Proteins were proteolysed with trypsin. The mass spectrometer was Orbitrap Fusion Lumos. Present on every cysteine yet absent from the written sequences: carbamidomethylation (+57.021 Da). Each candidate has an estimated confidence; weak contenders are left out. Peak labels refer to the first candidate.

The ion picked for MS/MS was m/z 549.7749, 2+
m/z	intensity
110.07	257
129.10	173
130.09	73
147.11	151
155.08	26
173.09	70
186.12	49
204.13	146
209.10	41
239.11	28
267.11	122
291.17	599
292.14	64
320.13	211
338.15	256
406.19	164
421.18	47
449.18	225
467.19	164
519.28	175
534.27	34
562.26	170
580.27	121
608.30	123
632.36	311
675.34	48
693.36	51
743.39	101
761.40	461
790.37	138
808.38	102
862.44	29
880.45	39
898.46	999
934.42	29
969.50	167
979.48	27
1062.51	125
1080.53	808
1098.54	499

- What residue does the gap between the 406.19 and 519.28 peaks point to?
  Observed 113.09, residue mass 113.08, matched to leucine or isoleucine (L/I).

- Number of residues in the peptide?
  It has 10 residues.

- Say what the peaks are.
  y1 at 147.11 | y2 at 204.13 | y3 at 291.17 | y4 at 406.19 | y5 at 519.28 | y6 at 632.36 | y7 at 761.40 | y8 at 898.46 | y9 at 969.50 | b3 at 338.15 | b4 at 467.19 | b5 at 580.27 | b6 at 693.36 | b7 at 808.38 | y1-H2O at 129.10 | y1-NH3 at 130.09 | y2-H2O at 186.12 | y7-H2O at 743.39 | y8-H2O at 880.45 | b3-H2O at 320.13 | b4-H2O at 449.18 | b5-H2O at 562.26 | b6-H2O at 675.34 | b7-H2O at 790.37 | b9-H2O at 934.42 | a2 at 173.09 | precursor at 1098.54 | int. AH at 209.10 | int. HE-CO at 239.11 | int. HE at 267.11 | imm(H) at 110.07

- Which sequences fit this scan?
  EAHELLDSGK
Reliability: very strong
Alternative assignments: none